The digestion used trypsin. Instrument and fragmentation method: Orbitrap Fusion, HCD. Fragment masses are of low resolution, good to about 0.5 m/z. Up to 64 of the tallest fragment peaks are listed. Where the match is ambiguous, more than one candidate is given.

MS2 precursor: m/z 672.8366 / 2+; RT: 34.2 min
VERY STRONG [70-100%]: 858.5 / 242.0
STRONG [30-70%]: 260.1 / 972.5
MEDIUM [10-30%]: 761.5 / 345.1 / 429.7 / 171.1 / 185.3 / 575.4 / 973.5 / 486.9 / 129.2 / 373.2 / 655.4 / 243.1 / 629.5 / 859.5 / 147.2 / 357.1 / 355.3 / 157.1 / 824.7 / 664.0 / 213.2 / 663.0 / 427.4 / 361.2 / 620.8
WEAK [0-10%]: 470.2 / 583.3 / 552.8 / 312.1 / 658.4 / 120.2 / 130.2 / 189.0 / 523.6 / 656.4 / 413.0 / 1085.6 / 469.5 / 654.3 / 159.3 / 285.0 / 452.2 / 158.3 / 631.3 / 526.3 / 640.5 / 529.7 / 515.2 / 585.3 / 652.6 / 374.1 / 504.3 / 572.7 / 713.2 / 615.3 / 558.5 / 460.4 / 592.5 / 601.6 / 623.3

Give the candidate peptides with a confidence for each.
STAINPGEAVEEK
Est. probability: 99%

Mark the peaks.
147.2 is y1, 504.3 is y4, 575.4 is y5, 761.5 is y7, 858.5 is y8, 429.7 is y8 2+, 972.5 is y9, 486.9 is y9 2+, 1085.6 is y10, 629.5 is y12 2+, 189.0 is b2, 260.1 is b3, 373.2 is b4, 129.2 is y1-H2O, 558.5 is y5-NH3, 171.1 is b2-H2O, 242.0 is b3-H2O, 470.2 is b5-NH3, 623.3 is b7-H2O, 664.0 is p-H2O 2+, 859.5 is y8 isotope, 973.5 is y9 isotope

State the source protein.
ATP-binding protein (KEC54_23700, A0AAX3WDA8), residues 207 to 219 (other genes whose proteins hold it: 2).

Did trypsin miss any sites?
No, none.